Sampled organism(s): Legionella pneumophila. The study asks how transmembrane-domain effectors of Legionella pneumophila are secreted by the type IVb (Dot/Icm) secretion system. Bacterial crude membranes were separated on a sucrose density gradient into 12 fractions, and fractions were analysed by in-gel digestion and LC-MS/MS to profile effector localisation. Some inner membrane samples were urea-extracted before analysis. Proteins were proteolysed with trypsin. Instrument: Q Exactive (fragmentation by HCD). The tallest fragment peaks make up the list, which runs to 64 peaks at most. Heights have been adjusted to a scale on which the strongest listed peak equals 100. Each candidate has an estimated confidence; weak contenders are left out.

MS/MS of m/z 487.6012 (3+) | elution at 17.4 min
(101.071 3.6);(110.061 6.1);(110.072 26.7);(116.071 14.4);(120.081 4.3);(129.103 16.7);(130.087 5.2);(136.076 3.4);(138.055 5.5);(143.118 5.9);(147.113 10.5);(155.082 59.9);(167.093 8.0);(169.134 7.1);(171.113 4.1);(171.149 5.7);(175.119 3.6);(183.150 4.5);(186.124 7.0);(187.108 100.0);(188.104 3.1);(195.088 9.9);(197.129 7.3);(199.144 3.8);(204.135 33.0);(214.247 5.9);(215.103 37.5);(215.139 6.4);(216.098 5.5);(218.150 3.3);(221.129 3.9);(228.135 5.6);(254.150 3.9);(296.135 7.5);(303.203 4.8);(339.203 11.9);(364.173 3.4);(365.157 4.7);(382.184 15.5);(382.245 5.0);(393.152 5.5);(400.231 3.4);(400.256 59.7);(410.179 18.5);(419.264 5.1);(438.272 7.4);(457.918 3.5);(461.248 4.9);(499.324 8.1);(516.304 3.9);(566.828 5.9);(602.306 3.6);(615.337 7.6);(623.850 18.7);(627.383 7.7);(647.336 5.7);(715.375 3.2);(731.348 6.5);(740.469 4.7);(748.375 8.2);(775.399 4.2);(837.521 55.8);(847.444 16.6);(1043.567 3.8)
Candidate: AE(me)NTGHPIQVPVGK, 0.90
PTMs: methylation on E2; Chemical formula: C64H105N19O20; Theoretical neutral mass: 1459.7783 Da; Precursor mass error: +2.4 ppm; Matched intensity: 69%; Backbone bonds with an ion: 11 of 13; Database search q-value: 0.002; Taxon: Legionella pneumophila; Precursor neutral mass: 1459.782 Da
Peak identities: immonium Q = 101.071, immonium H = 110.072, y1-H2O = 129.103, y1-NH3 = 130.087, y1 = 147.113, int GH-CO = 167.093, int VP-CO = 169.134, y2-H2O = 186.124, a2 = 187.108, int NT-CO = 188.104, int GH = 195.088, int VP = 197.129, y2 = 204.135, b2 = 215.103, int NT = 216.098, int QV = 228.135, int PVG = 254.150, int TGH = 296.135, y3 = 303.203, int PIQ = 339.203, y4-H2O = 382.245, y4 = 400.256, int NTGH = 410.179, y8 2+ = 419.264, int PIQV = 438.272, y5 = 499.324, y10 2+ = 516.304, y11 2+ = 566.828, y12-NH3 2+ = 615.337, y12 2+ = 623.850, y6 = 627.383, y7 = 740.469, y8 = 837.521